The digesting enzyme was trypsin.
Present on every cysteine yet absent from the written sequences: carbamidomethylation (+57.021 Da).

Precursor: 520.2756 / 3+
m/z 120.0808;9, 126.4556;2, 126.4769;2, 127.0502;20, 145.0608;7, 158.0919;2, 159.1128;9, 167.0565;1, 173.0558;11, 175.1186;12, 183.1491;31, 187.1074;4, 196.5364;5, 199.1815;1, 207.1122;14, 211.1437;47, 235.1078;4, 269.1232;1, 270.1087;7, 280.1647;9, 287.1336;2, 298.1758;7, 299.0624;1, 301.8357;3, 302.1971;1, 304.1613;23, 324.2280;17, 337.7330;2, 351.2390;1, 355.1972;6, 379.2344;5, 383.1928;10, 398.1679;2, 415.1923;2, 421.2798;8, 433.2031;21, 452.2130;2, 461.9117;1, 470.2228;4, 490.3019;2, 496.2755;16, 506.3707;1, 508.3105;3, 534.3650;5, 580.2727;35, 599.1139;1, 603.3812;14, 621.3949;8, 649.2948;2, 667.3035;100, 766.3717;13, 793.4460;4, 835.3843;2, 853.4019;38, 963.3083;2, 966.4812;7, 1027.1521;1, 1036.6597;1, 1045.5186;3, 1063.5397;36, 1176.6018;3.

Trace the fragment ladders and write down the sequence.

At charge 3+, a precursor m/z of 520.2756 gives a neutral mass of 1557.805 Da.

y series, C-terminal residue first, counted from water plus a proton (19.018):
y1 175.1186: +156.1008 = R
y2 304.1613: +129.0427 = E
y3 433.2031: +129.0418 = E
y4 580.2727: +147.0696 = F
y5 667.3035: +87.0308 = S
y6 766.3717: +99.0682 = V
y7 853.4019: +87.0302 = S
y8 966.4812: +113.0793 = L/I
y9 1063.5397: +97.0585 = P
Between the last y ion and the whole peptide (MH+): 495.27 = residues left unassigned

b ladder, starting at 1.007 for a proton, read from the N-terminus:
b2 173.0558: +172.0485 = possibly D + G (order not shown)
b3 270.1087: +97.0529 = P
b4 383.1928: +113.0841 = L/I
b5 496.2755: +113.0827 = L/I
b 793.4460: +297.1705 = residues left unassigned

That gives [172.0485]PLLPLSVSFEER; these steps do not settle the rest. I and L are not distinguished.

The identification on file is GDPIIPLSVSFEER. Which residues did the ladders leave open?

172.0485 = GD (calculated 172.048)
The whole peptide comes to 1557.804 Da, against 1557.805 measured.

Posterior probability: 99%
Peak identities: 120.0808 imm. F; 145.0608 a2; 158.0919 y1-NH3; 159.1128 internal-SV-CO; 173.0558 b2; 175.1186 y1; 183.1491 internal-PI-CO; 187.1074 internal-SV; 207.1122 internal-SF-CO; 211.1437 internal-PI; 235.1078 internal-SF; 270.1087 b3; 280.1647 internal-PLS-H2O; 287.1336 y2-NH3; 298.1758 internal-PLS; 304.1613 y2; 324.2280 internal-PII; 355.1972 a4; 383.1928 b4; 415.1923 y3-H2O; 421.2798 internal-PIIP; 433.2031 y3; 496.2755 b5; 534.3650 internal-PIIPL; 580.2727 y4; 621.3949 internal-PIIPLS; 649.2948 y5-H2O; 667.3035 y5; 766.3717 y6; 793.4460 b8; 853.4019 y7; 966.4812 y8; 1063.5397 y9